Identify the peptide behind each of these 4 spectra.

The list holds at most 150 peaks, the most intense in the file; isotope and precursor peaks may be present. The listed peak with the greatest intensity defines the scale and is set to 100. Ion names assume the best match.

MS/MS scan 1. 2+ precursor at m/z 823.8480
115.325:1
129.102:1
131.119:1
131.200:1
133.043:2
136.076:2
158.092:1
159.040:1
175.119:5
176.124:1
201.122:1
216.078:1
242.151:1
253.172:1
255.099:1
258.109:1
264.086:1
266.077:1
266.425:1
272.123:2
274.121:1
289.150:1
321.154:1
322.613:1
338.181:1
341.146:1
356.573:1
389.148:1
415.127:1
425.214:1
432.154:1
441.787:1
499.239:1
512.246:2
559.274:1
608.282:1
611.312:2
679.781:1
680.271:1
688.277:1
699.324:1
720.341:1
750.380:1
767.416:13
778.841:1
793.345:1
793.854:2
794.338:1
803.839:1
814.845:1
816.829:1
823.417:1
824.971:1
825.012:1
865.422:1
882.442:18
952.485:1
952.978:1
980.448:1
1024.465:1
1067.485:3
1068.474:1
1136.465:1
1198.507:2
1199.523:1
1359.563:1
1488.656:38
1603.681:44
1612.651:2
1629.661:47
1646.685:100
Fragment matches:
  175.119 y1 +R
  338.181 y2 +Y
  425.214 y3 +S
  512.246 y4 +S
  611.312 y5 +V
  767.416 y6 +R
  882.442 y7 +D
  499.239 y8(2+) +D
  1488.656 y12
  159.040 b1 +[Carbamyl]-D
  272.123 b2 +L
  432.154 b3 +C[Carbamidomethyl]
  158.092 y1-NH3
  321.154 y2-NH3
  865.422 y7-NH3
  980.448 y8-NH3
  1198.507 y10-NH3
  679.781 y11-NH3(2+)
  814.845 prec-H2O(2+)
  1646.685 prec
  133.043 imm C(cam)
  136.076 imm Y
  176.124 y1+i
Rank 1: [Carbamyl]-DLC[Carbamidomethyl]MSDDRVSSYR (high)
Formula: C64H103N21O26S2; Precursor neutral mass: 1645.681 Da

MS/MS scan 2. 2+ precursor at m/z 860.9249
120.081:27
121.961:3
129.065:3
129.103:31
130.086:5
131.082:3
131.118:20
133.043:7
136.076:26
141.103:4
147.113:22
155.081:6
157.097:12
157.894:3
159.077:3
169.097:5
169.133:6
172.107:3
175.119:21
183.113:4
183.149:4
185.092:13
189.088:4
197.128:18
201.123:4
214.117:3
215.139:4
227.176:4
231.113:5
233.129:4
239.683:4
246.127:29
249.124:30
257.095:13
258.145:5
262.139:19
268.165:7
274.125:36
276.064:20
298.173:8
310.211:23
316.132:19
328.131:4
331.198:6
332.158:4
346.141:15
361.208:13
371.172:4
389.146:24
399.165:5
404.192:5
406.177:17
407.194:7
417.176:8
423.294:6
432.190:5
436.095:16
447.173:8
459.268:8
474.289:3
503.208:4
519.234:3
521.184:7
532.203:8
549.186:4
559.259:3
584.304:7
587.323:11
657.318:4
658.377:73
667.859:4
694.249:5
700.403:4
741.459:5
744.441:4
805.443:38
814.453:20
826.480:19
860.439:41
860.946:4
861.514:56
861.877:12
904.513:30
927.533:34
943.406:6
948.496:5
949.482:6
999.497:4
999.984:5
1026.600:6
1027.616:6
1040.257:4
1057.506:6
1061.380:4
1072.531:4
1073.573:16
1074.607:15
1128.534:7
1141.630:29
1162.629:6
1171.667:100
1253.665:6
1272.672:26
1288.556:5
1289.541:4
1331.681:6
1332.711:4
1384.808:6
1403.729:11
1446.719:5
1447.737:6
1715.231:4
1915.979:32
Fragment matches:
  175.119 y1 +R
  459.268 y4 +GVQ
  587.323 y5 +Q
  700.403 y6 +I
  814.453 y7 +N
  927.533 y8 +L
  1026.600 y9 +V
  1141.630 y10 +D
  1272.672 y11 +M
  1403.729 y12 +M
  185.092 b2 +SP
  316.132 b3 +M
  447.173 b4 +M
  157.097 a2
Rank 1: SPMMMDVLNIQGVQR via the M+2 peak (very high)
Formula: C71H123N21O22S3; Precursor neutral mass: 1719.835 Da (M+2 peak)
Another precursor seems to contribute: LC[Carbamidomethyl]DC[Carbamidomethyl]PGLVFPSLVDK (2+, m/z 860.43): y1 147.113, y2 262.139, y3 361.208, b3 389.146, y4 474.289, y6 658.377, y7 805.443, y8 904.513, y11 1171.667, y13 1446.719

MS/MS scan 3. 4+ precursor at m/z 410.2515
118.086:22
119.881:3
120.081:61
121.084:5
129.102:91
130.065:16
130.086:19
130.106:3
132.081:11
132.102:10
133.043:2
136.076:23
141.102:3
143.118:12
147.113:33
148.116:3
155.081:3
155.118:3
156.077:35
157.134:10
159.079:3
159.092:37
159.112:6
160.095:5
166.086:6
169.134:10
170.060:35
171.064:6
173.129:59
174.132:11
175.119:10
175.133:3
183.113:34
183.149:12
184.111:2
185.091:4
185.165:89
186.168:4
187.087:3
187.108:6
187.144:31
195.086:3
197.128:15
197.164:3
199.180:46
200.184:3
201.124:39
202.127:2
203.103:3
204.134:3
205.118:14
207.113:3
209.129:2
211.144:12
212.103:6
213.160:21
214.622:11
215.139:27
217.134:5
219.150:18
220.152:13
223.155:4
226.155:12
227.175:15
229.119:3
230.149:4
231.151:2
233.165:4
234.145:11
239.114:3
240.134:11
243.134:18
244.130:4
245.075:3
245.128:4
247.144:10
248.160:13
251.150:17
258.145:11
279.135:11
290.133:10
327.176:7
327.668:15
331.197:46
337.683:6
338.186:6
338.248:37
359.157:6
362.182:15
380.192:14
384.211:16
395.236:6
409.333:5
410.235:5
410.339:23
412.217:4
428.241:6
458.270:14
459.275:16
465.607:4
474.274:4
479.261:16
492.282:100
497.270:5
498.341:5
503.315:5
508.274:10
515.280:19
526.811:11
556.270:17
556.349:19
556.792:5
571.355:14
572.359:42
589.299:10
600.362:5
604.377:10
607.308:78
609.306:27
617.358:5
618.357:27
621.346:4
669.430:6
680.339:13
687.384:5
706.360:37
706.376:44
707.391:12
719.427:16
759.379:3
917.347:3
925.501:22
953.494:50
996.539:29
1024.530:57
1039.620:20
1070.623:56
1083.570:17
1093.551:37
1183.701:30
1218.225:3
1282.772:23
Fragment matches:
  147.113 y1 +K
  234.145 y2 +S
  331.197 y3 +P
  230.149 y4(2+) +K
  556.349 y5 +P
  669.430 y6 +L
  1070.623 y10
  1183.701 y11 +L
  395.236 y11(3+)
  1282.772 y12 +V
  227.175 b2 +LL
  129.102 y1-H2O
  130.086 y1-NH3
  526.811 y10-H2O(2+)
  199.180 a2
  130.106 y1-H2O+i
  148.116 y1+i
  200.184 a2+i
Rank 1: LLEVLSGEKLPKPSK (high)
Formula: C75H132N18O22; Precursor neutral mass: 1636.977 Da

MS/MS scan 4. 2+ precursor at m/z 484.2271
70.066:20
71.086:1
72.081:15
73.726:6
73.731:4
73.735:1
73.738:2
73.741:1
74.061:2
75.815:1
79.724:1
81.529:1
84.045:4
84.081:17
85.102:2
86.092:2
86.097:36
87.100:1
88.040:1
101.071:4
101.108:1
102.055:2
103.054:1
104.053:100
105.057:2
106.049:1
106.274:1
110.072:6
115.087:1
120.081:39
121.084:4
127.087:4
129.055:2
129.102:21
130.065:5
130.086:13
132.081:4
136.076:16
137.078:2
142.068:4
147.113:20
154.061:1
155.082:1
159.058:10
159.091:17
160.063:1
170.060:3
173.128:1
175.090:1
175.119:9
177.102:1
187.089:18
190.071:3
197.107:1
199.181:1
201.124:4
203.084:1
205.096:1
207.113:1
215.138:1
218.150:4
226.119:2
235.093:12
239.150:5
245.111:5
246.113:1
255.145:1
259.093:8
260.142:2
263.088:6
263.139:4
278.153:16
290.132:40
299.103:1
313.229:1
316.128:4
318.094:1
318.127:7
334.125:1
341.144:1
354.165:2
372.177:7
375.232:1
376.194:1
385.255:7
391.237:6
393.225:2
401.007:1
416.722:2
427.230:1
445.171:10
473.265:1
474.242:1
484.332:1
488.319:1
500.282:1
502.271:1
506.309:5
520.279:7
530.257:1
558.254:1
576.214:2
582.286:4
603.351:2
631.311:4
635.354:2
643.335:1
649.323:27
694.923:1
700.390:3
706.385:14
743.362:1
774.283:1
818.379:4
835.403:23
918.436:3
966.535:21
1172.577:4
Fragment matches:
  147.113 y1 +K
  278.153 y2 +M
  391.237 y3 +I
  520.279 y4 +E
  649.323 y5 +E
  835.403 y6 +W
  318.127 b2 +MW
  576.214 b4 +EE
  129.102 y1-H2O
  130.086 y1-NH3
  260.142 y2-H2O
  502.271 y4-H2O
  631.311 y5-H2O
  818.379 y6-NH3
  290.132 a2
  259.093 internal EE
  316.128 internal WE
  354.165 internal EEI-H2O
  372.177 internal EEI
  445.171 internal WEE
  558.254 internal WEEI
  84.045 imm E-H2O
  84.081 imm K-NH3
  86.097 imm L/I
  101.108 imm K
  102.055 imm E
  104.053 imm M
  159.091 imm W
  87.100 imm L/I+i
  105.057 imm M+i
Rank 1: MWEEIMK via the M+1 peak (very high)
Formula: C43H67N9O12S2; Precursor neutral mass: 966.440 Da (M+1 peak)

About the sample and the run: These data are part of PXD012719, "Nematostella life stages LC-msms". organism=Nematostella vectensis. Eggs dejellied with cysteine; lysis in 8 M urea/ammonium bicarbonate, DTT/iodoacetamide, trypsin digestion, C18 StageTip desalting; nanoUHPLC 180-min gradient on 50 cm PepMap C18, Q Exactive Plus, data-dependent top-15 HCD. The sample was digested using trypsin. These are deconvoluted peaks, so an ion of higher charge, the precursor included, can appear at its 1+ m/z.